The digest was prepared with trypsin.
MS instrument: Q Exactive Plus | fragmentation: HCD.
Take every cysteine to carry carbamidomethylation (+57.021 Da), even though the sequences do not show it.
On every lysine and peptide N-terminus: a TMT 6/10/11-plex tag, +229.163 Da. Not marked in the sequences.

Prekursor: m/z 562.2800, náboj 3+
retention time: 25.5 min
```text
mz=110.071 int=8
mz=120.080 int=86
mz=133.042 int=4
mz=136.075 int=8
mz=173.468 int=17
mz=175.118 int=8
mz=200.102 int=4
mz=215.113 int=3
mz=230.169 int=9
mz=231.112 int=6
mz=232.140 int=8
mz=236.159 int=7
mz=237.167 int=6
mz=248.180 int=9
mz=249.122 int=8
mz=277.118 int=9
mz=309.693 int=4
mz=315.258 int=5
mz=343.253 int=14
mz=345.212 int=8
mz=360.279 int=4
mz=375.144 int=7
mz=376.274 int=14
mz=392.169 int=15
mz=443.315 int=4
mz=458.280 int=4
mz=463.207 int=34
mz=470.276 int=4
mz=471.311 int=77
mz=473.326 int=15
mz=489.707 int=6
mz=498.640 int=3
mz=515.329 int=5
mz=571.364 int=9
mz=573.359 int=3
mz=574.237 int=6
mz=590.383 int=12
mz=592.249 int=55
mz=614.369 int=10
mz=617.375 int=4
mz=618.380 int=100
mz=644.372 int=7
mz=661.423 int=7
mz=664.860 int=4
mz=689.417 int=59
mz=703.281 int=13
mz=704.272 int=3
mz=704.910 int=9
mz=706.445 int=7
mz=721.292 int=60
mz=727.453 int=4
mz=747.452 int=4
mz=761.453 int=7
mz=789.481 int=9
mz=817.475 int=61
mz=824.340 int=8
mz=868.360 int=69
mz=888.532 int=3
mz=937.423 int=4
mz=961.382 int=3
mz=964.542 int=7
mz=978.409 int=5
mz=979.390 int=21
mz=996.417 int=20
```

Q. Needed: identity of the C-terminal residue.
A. Residue: arginine (R).

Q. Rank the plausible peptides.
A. IQFAQFEEACGR (confidence 99%)

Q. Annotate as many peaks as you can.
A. 120.080 (imm. F); 133.042 (imm. C(cam)); 175.118 (y1); 200.102 (int AQ); 215.113 (y2-NH3); 230.169 (intact tag); 232.140 (y2); 249.122 (int FE-CO); 277.118 (int FE); 315.258 (a1); 343.253 (b1); 375.144 (y3-NH3); 392.169 (y3); 443.315 (a2); 463.207 (y4); 471.311 (b2); 489.707 (y8-H2O²⁺); 574.237 (y5-H2O); 590.383 (a3); 592.249 (y5); 618.380 (b3); 661.423 (a4); 689.417 (b4); 703.281 (y6-H2O); 704.272 (y6-NH3); 721.292 (y6); 789.481 (a5); 817.475 (b5); 868.360 (y7); 964.542 (b6); 978.409 (y8-H2O); 979.390 (y8-NH3); 996.417 (y8)

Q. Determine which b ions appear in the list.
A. b1, b2, b3, b4, b5 and b6.

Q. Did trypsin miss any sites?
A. It has none.